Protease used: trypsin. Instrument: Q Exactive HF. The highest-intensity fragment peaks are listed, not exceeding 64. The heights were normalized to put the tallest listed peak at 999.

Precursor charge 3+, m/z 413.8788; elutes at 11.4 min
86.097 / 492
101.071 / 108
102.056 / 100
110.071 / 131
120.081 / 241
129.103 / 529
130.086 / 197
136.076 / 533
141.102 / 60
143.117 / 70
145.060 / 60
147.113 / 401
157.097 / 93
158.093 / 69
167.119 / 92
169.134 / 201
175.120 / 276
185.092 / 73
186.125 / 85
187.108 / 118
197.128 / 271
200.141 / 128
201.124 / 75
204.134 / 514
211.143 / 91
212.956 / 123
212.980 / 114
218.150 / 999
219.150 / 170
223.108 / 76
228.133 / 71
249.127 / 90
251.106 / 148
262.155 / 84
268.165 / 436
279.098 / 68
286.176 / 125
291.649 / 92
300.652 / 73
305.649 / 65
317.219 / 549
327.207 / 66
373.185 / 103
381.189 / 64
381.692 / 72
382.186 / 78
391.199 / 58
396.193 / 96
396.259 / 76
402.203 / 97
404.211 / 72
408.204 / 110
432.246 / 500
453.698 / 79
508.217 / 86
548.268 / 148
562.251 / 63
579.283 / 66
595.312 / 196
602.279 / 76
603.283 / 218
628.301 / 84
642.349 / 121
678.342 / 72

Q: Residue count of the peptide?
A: Length: 11 residues.

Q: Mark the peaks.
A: 147.11 = y1 +K, 204.13 = y2 +G, 317.22 = y3 +L, 432.25 = y4 +D, 595.31 = y5 +Y, 129.10 = b2++ +KK, 130.09 = y1-NH3, 186.13 = y2-H2O, 187.11 = y2-NH3, 628.30 = b6-NH3, 453.70 = b8-NH3++, 408.20 = parent-NH3+++, 86.10 = L/I immonium, 102.06 = E immonium, 136.08 = Y immonium

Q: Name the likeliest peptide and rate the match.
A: KKDEGSYDLGK (confidence 99%)

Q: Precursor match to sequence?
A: The theoretical value, m/z 413.8787, yields a relative error of +0.2 ppm.

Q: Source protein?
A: Syndecan (SDC4, E1BKS1), residues 175 to 185.